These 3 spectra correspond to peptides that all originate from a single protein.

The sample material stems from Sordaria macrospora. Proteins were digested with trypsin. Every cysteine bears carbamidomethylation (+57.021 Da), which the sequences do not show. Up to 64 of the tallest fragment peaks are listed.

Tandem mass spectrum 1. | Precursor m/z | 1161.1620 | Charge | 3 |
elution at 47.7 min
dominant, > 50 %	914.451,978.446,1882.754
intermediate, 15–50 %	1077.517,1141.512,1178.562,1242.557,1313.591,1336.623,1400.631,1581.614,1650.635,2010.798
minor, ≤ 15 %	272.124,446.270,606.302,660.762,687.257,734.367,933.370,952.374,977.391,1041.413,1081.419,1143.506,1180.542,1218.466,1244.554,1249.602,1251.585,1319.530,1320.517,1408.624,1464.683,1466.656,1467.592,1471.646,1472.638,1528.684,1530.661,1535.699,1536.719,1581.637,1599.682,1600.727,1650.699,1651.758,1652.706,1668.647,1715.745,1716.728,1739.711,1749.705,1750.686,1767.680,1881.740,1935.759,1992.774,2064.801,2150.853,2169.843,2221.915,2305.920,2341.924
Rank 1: (+42.01)-SAANDDAQHEHTFDSVDAGASATYPM(+15.99)QCSALR
Certainty: almost certain
Annotated peaks:
y_8	978.446
y_8-CH4SO	914.451
b_17	1882.754
b_19	2010.798
y_9	1141.512
y_10	1242.557
y_12	1400.631
y_12-CH4SO	1336.623
b_14	1581.614
y_10-CH4SO	1178.562
b_15-H2O	1650.635
y_11	1313.591
y_9-CH4SO	1077.517
b_21-H2O	2150.853
y_14-CH4SO	1464.683
b_11	1218.466
y_11-CH4SO	1249.602
y_14	1528.684
b_16-H2O	1749.705
b_15	1668.647
b_22-H2O	2221.915
b_10	1081.419
b_20++	1041.413
b_9	952.374
b_19-H2O	1992.774
b_3	272.124
b_20-NH3	2064.801
y_5	606.302
b_18++	977.391
b_17-NH3++	933.370
y_6	734.367
b_18-H2O	1935.759
b_7	687.257
y_4	446.270
b_12	1319.530
y_13	1471.646
b_16-NH3	1750.686

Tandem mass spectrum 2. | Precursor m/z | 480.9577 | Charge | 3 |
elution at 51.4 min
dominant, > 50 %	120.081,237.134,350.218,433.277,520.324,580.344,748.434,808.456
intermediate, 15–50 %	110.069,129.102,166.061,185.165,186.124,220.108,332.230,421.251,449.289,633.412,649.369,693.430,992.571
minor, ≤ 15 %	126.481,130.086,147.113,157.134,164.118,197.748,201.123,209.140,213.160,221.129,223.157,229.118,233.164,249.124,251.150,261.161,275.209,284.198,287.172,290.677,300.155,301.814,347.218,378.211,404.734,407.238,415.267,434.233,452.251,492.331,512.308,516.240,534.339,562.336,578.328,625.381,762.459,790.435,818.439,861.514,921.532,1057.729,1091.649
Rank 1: VHLVAIDIFTGKK
Certainty: almost certain
Annotated peaks:
y_5	580.344
b_5	520.324
b_7	748.434
y_4	433.277
b_2	237.134
immonium F	120.081
y_7	808.456
b_3	350.218
y_1-H2O	129.102
b_4	449.289
int GK	186.124
b_6	633.412
y_6	693.430
y_9	992.571
y_3	332.230
int LV-CO	185.165
immonium H	110.069
int ID-CO	201.123
b_8	861.514
int ID	229.118
int TGK	287.172
y_5-H2O	562.336
y_1	147.113
int HL	251.150
int LV	213.160
a_5	492.331
y_2	275.209
y_5++	290.677
y_8	921.532
a_2	209.140
int LVA	284.198
int IF-CO	233.164
y_1-NH3	130.086
int AID	300.155
y_4-H2O	415.267
y_7-H2O	790.435
int FT-CO	221.129
int FT	249.124
int HL-CO	223.157
y_10	1091.649
y_6++	347.218
int IF	261.161
y_7++	404.734

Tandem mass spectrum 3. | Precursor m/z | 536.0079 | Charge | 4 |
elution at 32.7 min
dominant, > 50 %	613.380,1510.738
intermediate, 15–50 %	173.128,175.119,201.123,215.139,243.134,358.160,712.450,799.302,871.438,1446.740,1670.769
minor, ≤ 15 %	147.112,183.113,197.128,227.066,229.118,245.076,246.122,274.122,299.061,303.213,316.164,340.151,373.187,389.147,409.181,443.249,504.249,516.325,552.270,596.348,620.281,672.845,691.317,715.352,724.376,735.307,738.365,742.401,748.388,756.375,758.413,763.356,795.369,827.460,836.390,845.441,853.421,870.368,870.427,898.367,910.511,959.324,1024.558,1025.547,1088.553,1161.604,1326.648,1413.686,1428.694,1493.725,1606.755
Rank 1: LEDLCPSTHNM(+15.99)DVPNVKR
Certainty: almost certain
Annotated peaks:
y_5	613.380
y_13	1510.738
a_2	215.139
int DL-CO	201.123
y_13-CH4SO	1446.740
y_6	712.450
y_14	1670.769
b_3	358.160
b_2	243.134
y_1	175.119
y_13-NH3	1493.725
y_12	1413.686
y_4	516.325
int DL	229.118
int ED	245.076
y_9-CH4SO	1024.558
y_8-CH4SO	910.511
y_9	1088.553
y_10-CH4SO	1161.604
int DLC	389.147
y_11	1326.648
int LC	274.122
int VP	197.128
y_5-NH3	596.348
y_13+++	504.249
b_3-H2O	340.151
y_2	303.213
int ED-H2O	227.066
b_15++	870.368

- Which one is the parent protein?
  Eukaryotic translation initiation factor 5A (SMACR_01714, A0A8S9A1U8).

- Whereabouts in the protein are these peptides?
  SAANDDAQHEHTFDSVDAGASATYPMQCSALR (2-33), VHLVAIDIFTGKK (63-75), LEDLCPSTHNMDVPNVKR (76-93).

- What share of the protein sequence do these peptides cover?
  In residues: 63 of 163, or 39%.